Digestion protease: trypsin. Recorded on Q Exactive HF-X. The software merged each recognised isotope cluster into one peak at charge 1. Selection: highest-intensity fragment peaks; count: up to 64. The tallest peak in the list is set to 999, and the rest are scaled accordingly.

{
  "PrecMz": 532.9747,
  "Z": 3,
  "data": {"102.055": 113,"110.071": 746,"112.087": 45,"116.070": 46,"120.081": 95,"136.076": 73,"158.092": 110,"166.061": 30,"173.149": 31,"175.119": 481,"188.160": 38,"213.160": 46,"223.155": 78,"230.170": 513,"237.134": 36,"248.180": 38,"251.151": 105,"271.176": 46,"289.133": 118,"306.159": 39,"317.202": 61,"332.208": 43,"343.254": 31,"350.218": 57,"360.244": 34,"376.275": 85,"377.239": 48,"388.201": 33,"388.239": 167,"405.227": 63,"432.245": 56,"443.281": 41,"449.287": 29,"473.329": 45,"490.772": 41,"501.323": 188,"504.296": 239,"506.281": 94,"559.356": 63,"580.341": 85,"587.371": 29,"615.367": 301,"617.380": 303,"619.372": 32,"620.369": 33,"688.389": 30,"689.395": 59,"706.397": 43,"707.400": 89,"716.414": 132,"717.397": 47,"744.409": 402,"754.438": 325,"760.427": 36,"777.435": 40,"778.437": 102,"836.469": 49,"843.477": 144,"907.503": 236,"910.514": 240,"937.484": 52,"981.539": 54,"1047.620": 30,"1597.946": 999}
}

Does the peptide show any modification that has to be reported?
Yes, the peptide carries a TMT 6/10/11-plex tag on the N-terminus.

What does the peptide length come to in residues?
The peptide is 12 residues long.

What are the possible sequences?
(tmt)-SALNEVHLVVMR
Certainty: 99%

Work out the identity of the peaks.
110.071 → Imm-H
230.170 → tag ion
175.119 → y1
744.409 → b5
754.438 → y6
617.380 → y5
615.367 → b4
504.296 → y4
501.323 → b3
388.239 → b2
843.477 → b6
716.414 → a5
289.133 → y2-NH3
102.055 → Imm-E
158.092 → y1-NH3
251.151 → internal-HL
223.155 → internal-HL-CO
405.227 → y3
317.202 → b1
350.218 → internal-VHL
213.160 → internal-LV
112.087 → Imm-R-NH3
473.329 → a3
490.772 → b7++
306.159 → y2
237.134 → internal-VH
360.244 → a2
388.201 → y3-NH3
449.287 → internal-VHLV
587.371 → a4